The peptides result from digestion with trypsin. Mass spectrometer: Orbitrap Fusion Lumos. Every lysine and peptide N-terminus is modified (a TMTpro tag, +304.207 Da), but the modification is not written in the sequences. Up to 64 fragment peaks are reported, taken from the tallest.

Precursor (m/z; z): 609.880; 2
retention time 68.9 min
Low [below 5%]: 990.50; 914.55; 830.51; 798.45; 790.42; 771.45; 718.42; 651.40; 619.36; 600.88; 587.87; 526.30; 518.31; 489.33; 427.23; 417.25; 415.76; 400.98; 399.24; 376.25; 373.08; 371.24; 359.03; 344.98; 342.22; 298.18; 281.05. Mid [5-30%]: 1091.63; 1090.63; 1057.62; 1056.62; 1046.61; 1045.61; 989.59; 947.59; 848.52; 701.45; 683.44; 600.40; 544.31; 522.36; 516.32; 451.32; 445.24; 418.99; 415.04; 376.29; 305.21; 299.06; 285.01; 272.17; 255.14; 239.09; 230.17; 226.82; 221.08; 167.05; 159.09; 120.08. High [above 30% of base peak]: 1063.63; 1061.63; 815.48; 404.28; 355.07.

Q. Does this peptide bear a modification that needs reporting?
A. None to report.

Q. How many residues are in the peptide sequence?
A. Its length is 8 residues.

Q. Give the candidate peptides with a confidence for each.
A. VPVTFVPR (99%)

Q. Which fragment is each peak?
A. 272.17: y(2) | 371.24: y(3) | 518.31: y(4) | 619.36: y(5) | 718.42: y(6) | 815.48: y(7) | 404.28: b(1) | 600.40: b(3) | 701.45: b(4) | 848.52: b(5) | 947.59: b(6) | 255.14: y(2)-NH3 | 798.45: y(7)-NH3 | 399.24: y(7)-H2O++ | 683.44: b(4)-H2O | 830.51: b(5)-H2O | 376.29: a(1) | 600.88: precursor-H2O++ | 298.18: int. PVT | 445.24: int. PVTF | 544.31: int. PVTFV | 120.08: imm(F) | 305.21: whole tag

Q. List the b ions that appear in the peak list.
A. b1, b3, b4, b5 and b6.

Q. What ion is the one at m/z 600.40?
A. The ion b(3) accounts for m/z 600.40: the first 3 residues (VPV), charge 1+.

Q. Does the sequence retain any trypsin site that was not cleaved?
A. No site was missed.

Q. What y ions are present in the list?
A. y2, y3, y4, y5, y6 and y7.